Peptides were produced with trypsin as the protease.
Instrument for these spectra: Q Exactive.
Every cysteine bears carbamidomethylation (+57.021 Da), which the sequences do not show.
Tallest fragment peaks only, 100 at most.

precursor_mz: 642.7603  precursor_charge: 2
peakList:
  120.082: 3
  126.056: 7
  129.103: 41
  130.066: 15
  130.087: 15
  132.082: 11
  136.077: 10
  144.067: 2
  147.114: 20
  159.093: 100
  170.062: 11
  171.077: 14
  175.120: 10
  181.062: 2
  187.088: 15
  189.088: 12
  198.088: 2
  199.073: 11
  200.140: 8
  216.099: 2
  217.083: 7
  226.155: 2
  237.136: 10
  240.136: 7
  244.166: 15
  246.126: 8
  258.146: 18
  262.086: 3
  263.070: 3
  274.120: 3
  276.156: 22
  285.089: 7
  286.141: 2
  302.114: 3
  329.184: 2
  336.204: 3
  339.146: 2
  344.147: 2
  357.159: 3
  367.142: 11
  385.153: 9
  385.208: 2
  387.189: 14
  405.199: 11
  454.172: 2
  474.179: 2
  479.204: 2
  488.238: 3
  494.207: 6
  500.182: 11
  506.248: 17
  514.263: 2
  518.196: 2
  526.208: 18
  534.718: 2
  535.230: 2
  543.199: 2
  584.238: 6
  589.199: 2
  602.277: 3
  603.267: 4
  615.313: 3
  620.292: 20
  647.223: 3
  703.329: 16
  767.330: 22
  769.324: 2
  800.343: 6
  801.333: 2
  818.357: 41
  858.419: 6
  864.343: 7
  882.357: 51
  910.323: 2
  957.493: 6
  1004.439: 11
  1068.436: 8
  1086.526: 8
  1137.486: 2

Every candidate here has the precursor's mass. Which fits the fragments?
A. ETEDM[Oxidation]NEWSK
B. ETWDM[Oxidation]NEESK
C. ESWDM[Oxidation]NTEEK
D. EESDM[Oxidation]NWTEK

It's C: ESWDM[Oxidation]NTEEK.

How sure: very high, 99%
Fragment ions: [(147.114, "y1+"), (276.156, "y2+"), (405.199, "y3+"), (506.248, "y4+"), (620.292, "y5+"), (767.330, "y6+"), (882.357, "y7+"), (1068.436, "y8+"), (534.718, "y8++"), (217.083, "b2+"), (518.196, "b4+"), (129.103, "y1-H2O+"), (130.087, "y1-NH3+"), (258.146, "y2-H2O+"), (387.189, "y3-H2O+"), (488.238, "y4-H2O+"), (602.277, "y5-H2O+"), (603.267, "y5-NH3+"), (703.329, "y6-CH4SO+"), (818.357, "y7-CH4SO+"), (864.343, "y7-H2O+"), (1004.439, "y8-CH4SO+"), (526.208, "y8-NH3++"), (199.073, "b2-H2O+"), (385.153, "b3-H2O+"), (500.182, "b4-H2O+"), (647.223, "b5-H2O+"), (189.088, "a2+"), (198.088, "NT-H2O internal"), (216.099, "NT internal"), (246.126, "SW-CO internal"), (262.086, "M[Oxidation]N internal"), (263.070, "DM[Oxidation] internal"), (274.120, "SW internal"), (302.114, "WD internal"), (159.093, "immonium W")]